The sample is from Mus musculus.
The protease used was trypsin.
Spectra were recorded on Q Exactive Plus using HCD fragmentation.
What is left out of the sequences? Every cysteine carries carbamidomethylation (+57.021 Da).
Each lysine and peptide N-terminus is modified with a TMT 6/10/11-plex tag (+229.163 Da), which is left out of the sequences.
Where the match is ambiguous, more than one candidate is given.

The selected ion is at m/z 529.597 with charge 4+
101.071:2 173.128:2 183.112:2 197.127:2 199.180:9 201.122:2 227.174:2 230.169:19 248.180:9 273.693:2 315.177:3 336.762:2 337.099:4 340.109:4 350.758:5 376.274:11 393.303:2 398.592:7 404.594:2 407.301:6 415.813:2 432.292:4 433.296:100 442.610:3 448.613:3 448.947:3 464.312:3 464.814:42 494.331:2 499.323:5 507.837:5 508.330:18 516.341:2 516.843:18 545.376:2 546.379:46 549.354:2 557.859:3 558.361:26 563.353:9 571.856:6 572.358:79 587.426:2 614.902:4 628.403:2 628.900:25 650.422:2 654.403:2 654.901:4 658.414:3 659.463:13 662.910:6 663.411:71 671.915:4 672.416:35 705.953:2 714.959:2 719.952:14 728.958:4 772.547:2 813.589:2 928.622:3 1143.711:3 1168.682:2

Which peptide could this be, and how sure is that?
KLIN(+0.98)SQISLLIGK - 99%

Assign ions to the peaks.
- 376.27: y1
- 433.30: y2
- 546.38: y3
- 273.69: y3^2
- 659.46: y4
- 772.55: y5
- 587.43: b1
- 350.76: b2^2
- 813.59: b3
- 407.30: b3^2
- 928.62: b4
- 464.81: b4^2
- 508.33: b5^2
- 1143.71: b6
- 572.36: b6^2
- 628.90: b7^2
- 672.42: b8^2
- 728.96: b9^2
- 499.32: b5-18^2
- 563.35: b6-18^2
- 663.41: b8-18^2
- 719.95: b9-18^2
- 173.13: internal-IS-28
- 183.11: internal-IS-18
- 199.18: internal-LI-28
- 201.12: internal-IS
- 227.17: internal-LI
- 101.07: Q immonium
- 230.17: tag ion

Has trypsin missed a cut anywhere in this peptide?
1 left uncut: after K1.

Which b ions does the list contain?
b1, b2, b3, b4, b5, b6, b7, b8 and b9.